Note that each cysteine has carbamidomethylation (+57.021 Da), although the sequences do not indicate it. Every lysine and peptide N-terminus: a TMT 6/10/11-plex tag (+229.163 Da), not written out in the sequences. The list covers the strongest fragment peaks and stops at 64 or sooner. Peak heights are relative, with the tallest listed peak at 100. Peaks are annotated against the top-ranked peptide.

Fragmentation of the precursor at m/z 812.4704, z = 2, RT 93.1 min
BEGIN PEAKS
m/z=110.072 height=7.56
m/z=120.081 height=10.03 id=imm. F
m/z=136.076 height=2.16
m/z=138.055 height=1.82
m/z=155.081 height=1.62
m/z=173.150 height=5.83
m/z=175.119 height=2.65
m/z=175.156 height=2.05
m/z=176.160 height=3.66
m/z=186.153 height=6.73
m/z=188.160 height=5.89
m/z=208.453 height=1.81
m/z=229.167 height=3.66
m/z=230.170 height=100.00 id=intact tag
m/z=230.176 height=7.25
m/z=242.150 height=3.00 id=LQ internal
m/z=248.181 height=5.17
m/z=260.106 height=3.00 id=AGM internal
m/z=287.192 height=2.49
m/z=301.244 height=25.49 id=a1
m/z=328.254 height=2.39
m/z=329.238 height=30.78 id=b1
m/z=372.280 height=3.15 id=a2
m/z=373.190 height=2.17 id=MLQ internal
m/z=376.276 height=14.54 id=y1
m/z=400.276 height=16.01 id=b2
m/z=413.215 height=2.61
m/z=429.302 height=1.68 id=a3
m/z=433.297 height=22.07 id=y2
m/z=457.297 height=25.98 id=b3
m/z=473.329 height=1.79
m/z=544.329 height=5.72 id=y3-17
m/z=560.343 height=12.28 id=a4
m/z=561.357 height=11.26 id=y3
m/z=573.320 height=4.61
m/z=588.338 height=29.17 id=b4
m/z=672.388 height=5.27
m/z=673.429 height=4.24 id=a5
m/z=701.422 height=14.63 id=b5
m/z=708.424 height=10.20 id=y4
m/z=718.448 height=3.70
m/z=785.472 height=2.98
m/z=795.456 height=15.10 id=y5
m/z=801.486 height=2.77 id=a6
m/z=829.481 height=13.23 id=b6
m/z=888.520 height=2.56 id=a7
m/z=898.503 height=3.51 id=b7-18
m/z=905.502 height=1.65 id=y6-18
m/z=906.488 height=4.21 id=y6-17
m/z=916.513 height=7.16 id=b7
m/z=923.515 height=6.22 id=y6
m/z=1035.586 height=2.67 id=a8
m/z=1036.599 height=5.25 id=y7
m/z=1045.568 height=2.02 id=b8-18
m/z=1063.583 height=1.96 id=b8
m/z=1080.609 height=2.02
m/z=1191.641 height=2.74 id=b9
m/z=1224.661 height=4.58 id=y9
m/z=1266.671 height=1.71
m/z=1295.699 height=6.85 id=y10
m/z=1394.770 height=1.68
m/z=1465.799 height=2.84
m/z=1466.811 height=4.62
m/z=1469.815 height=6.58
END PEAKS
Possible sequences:
- VAGMLQSFQGK | almost certain
PTMs: only the fixed ones
Chemical formula: C67[13C]8H124N16[15N]2O19S
Monoisotopic mass: 1622.9220 Da
Precursor mass error: +2.6 ppm
Explained intensity: 81%
Protein's organism: Homo sapiens

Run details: Taxonomy: Homo sapiens. Conditions of this sample: run type: fraction series; material: cells; fraction: 8. Proteins were subjected to digestion with trypsin. Fragment spectra were generated by HCD and measured on Q Exactive HF.